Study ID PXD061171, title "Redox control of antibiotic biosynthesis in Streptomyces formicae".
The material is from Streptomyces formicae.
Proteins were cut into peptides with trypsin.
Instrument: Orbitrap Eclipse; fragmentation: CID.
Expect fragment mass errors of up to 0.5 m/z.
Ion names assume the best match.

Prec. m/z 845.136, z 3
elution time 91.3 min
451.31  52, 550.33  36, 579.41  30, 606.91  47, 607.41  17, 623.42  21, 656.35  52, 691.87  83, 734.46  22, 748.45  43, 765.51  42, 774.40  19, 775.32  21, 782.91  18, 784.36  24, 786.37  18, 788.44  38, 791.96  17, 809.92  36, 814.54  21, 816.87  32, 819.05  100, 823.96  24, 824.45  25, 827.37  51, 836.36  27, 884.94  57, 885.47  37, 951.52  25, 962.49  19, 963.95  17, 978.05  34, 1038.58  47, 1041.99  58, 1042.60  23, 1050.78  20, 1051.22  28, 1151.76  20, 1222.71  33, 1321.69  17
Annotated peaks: 451.31 = y1, 579.41 = y2, 765.51 = y3, 951.52 = y5, 1038.58 = y6, 1151.76 = y7, 1222.71 = y8, 1321.69 = y9, 786.37 = y11^2+, 734.46 = b4, 962.49 = b6, 550.33 = b7^2+, 606.91 = b8^2+, 656.35 = b9^2+, 691.87 = b10^2+, 748.45 = b11^2+, 791.96 = b12^2+, 884.94 = b14^2+, 978.05 = b15^2+, 1041.99 = b16^2+, 782.91 = b12-18^2+
Possible peptides: {"[+304.2071]-SQVDIDHLVALSDAWQK[+304.2071]": "99%"}
Calculated monoisotopic mass: 2532.3833 Da
Matched intensity: 57%
Bond coverage: 11 of 16
Protein: GmrSD restriction endonucleases C-terminal domain-containing protein (KY5_3305c, A0A291QA12)
Observed mass: 2532.386 Da
Residues whose order the peaks leave open: S1-D4, I5-D6, D13-A14